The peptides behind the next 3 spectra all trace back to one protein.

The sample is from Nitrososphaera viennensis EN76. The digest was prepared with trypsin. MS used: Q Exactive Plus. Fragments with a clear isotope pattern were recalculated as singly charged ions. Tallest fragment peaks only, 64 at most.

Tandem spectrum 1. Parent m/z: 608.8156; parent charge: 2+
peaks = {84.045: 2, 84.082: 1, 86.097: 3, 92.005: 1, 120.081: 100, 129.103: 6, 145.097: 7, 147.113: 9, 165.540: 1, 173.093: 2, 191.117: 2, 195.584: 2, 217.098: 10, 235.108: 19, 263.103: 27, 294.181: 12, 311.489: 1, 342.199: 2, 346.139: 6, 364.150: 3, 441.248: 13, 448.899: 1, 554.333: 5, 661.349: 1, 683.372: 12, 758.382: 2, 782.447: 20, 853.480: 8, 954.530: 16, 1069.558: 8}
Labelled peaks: imm(E-H2O) 84.045 | imm(K-NH3) 84.082 | imm(L/I) 86.097 | imm(F) 120.081 | y1-H2O 129.103 | int(TA-CO) 145.097 | y1 147.113 | int(TA) 173.093 | a2 235.108 | b2 263.103 | y2 294.181 | int(VEL) 342.199 | b3-H2O 346.139 | b3 364.150 | y3 441.248 | y4 554.333 | y5 683.372 | y6 782.447 | y7 853.480 | y8 954.530 | y9 1069.558
Candidate: FDTAVELFFK (0.99)

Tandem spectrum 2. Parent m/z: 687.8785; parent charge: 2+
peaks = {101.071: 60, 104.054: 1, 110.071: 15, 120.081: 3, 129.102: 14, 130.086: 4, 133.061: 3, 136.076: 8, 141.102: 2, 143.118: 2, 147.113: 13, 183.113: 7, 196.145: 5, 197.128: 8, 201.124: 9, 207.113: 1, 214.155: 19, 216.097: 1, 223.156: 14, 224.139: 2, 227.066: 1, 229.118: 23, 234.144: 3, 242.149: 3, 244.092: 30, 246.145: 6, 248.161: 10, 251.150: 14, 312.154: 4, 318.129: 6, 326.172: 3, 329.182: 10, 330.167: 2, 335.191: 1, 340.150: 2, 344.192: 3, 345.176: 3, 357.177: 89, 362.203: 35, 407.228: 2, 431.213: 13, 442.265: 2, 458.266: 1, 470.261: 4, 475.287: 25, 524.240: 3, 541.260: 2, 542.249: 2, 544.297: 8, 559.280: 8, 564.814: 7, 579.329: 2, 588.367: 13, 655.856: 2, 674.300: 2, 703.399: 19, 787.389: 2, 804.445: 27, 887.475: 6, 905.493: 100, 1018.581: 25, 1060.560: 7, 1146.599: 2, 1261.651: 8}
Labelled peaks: imm(Q) 101.071 | y1-H2O 129.102 | y1-NH3 130.086 | y1 147.113 | a2 201.124 | int(QI-CO) 214.155 | int(NT) 216.097 | b2 229.118 | int(QI) 242.149 | int(DQ) 244.092 | y2 248.161 | int(TDI-H2O) 312.154 | int(TTD) 318.129 | a3 329.182 | int(TDI) 330.167 | b3-NH3 340.150 | y3-H2O 344.192 | y3-NH3 345.176 | b3 357.177 | y3 362.203 | int(ITTD) 431.213 | a4 442.265 | b4 470.261 | y4 475.287 | y10-H2O++ 564.814 | y5 588.367 | y6 703.399 | b7 787.389 | y7 804.445 | y8-H2O 887.475 | y8 905.493 | y9 1018.581 | y11 1261.651
Candidate: IDQITTDIINTK (0.99)

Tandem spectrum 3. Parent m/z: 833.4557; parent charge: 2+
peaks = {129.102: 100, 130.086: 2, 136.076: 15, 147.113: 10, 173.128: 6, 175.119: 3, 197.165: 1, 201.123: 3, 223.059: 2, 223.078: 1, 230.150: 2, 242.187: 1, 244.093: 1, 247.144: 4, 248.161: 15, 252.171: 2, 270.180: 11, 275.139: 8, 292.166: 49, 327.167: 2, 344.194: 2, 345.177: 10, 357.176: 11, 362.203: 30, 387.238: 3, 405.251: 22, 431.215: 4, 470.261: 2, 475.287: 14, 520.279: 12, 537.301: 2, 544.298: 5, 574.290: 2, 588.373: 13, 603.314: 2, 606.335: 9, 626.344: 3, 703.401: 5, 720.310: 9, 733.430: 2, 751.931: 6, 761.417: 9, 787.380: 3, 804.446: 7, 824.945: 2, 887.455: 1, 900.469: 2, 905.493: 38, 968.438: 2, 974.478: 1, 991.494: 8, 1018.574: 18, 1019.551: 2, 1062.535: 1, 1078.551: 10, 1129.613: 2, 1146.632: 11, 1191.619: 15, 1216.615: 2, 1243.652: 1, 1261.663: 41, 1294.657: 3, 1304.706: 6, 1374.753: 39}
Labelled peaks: y1-H2O 129.102 | y1-NH3 130.086 | imm(Y) 136.076 | y1 147.113 | y2-H2O 230.150 | int(KI) 242.187 | int(DQ) 244.093 | y2 248.161 | b2-NH3 275.139 | b2 292.166 | y3-H2O 344.194 | y3-NH3 345.177 | int(IDQ) 357.176 | y3 362.203 | b3-H2O 387.238 | b3 405.251 | int(ITTD) 431.215 | int(IDQI) 470.261 | y4 475.287 | b4 520.279 | y5 588.373 | y6 703.401 | y13++ 751.931 | b6 761.417 | y7 804.446 | precursor-NH3++ 824.945 | y8 905.493 | y9 1018.574 | b9 1078.551 | y10-NH3 1129.613 | y10 1146.632 | b10 1191.619 | y11-H2O 1243.652 | y11 1261.663 | b11 1304.706 | y12 1374.753
Candidate: YKIDQITTDIINTK (0.99)

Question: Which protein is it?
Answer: Transcription factor E (tfe, A0A060HLC0).

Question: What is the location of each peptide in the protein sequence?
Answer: FDTAVELFFK (128-137), YKIDQITTDIINTK (159-172), IDQITTDIINTK (161-172).

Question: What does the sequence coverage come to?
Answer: Residue count: 24 covered of 229 total (10%).